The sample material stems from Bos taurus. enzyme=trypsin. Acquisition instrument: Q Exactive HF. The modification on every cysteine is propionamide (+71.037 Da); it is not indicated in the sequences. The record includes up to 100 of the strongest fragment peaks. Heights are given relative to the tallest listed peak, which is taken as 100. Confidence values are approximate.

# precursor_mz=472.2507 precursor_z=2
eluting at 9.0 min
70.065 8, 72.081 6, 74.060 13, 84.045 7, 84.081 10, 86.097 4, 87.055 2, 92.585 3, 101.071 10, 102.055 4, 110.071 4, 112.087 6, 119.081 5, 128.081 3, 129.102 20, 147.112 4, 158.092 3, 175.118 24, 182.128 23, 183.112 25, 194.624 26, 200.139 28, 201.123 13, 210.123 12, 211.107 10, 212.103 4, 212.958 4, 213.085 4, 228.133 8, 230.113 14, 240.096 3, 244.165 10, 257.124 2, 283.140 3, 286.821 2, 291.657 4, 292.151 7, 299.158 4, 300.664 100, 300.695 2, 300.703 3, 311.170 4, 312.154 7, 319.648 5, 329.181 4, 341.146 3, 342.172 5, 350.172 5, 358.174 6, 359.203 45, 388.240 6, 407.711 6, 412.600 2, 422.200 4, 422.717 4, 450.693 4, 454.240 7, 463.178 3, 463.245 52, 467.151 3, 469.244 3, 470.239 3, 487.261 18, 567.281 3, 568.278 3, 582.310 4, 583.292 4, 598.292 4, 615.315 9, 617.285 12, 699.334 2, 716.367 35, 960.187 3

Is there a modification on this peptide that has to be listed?
The answer is no.

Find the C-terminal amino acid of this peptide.
Residue: arginine (R).

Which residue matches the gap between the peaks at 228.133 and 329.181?
The gap amounts to 101.048; the matching residue is threonine (T) at residue mass 101.048.

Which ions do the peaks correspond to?
  175.118 y1 +R
  359.203 y3 +PS
  487.261 y4 +Q
  615.315 y5 +Q
  716.367 y6 +T
  228.133 b2 +QV
  329.181 b3 +T
  158.092 y1-NH3
  342.172 y3-NH3
  470.239 y4-NH3
  598.292 y5-NH3
  299.158 y5-H2O 2+
  699.334 y6-NH3
  350.172 y6-NH3 2+
  210.123 b2-H2O
  211.107 b2-NH3
  311.170 b3-H2O
  312.154 b3-NH3
  567.281 b5-H2O
  101.071 a1
  200.139 a2
  463.245 p-H2O 2+
  183.112 int VT-H2O
  201.123 int VT
  212.103 int TQ-H2O
  230.113 int TQ
  257.124 int QQ
  358.174 int TQQ
  70.065 imm(P)
  72.081 imm(V)
  74.060 imm(T)
  84.045 imm(Q-NH3)
  112.087 imm(R-NH3)

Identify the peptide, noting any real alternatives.
QVTQQPSR
ID confidence: secure

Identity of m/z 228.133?
The peak at m/z 228.133 is assigned to b2, which represents the first 2 residues (QV), charge 1+.

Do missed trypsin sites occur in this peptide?
None.

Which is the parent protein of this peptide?
Vitamin K-dependent protein Z (PROZ, P00744), residues 354 to 361.